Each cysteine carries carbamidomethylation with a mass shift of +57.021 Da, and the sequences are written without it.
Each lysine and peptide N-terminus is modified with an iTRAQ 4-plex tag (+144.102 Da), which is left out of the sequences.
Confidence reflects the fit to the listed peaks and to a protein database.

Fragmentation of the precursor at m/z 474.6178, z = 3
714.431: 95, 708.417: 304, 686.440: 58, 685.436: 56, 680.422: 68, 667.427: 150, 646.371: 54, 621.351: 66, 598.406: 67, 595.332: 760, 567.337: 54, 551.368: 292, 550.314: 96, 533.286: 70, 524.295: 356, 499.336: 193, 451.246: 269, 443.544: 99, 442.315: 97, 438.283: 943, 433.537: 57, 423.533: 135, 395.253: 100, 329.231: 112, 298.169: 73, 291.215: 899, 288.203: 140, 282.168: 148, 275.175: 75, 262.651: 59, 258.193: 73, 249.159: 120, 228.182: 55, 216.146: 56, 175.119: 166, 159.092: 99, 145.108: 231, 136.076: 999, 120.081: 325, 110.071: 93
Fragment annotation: 136.076 (immonium Y); 438.283 (y(2)); 291.215 (y(1)); 595.332 (b(4)); 524.295 (b(3)); 120.081 (immonium F); 708.417 (b(5)); 551.368 (y(3)); 145.108 (intact tag); 282.168 (b(1)); 395.253 (b(2)); 714.431 (y(4)); 110.071 (immonium H); 298.169 (b(4)^2); 680.422 (a(5)); 262.651 (b(3)^2); 567.337 (a(4))
Possible identities:
1) HLEALYLFK [99%]
Modifications: only the fixed ones | Elemental formula: C64[13C]6H108N14[15N]2O15 | Calculated monoisotopic mass: 1420.8322 Da | Cleavages seen: 8 of 8 | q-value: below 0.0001 | From protein: Nuclear pore complex protein Nup98-Nup96 (Nup98, Q6PFD9) | Residues: 1630-1638 | Species: Mus musculus

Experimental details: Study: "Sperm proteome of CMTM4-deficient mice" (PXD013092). Sample from Mus musculus. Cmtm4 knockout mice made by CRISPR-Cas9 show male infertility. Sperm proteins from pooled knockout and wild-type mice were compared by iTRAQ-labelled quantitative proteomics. Pooled sperm proteins reduced with DTT, alkylated with iodoacetamide, trypsin digested overnight, iTRAQ labelled; analysed on a Q Exactive. Sample details: material: sperm; itraq mix: Cmtm4 knockout and wild type. The sample was digested using trypsin. Spectra from Q Exactive.